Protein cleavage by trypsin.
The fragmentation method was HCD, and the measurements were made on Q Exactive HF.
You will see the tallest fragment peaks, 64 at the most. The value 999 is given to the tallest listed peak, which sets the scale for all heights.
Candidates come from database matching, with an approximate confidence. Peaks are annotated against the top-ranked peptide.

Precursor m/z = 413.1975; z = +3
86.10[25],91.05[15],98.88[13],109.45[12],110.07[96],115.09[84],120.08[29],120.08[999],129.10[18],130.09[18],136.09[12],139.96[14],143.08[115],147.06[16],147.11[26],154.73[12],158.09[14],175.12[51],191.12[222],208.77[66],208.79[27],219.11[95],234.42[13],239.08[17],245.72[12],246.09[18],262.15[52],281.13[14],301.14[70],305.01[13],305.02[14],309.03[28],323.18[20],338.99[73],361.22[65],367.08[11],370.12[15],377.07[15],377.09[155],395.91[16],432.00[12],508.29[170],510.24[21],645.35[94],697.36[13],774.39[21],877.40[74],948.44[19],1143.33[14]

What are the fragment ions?
* 175.12 = y1 +R
* 262.15 = y2 +S
* 361.22 = y3 +V
* 508.29 = y4 +F
* 645.35 = y5 +H
* 323.18 = y5^2
* 774.39 = y6 +E
* 877.40 = y7 +C
* 948.44 = y8 +A
* 510.24 = y9^2 +A
* 219.11 = b2 +FA
* 158.09 = y1-17
* 191.12 = a2
* 115.09 = int AA-28
* 143.08 = int AA
* 246.09 = int AAC
* 370.12 = int CEH
* 110.07 = imm H
* 120.08 = imm F

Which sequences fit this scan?
FAAACEHFVSR
Confidence in the match: 0.99

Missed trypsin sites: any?
It has none.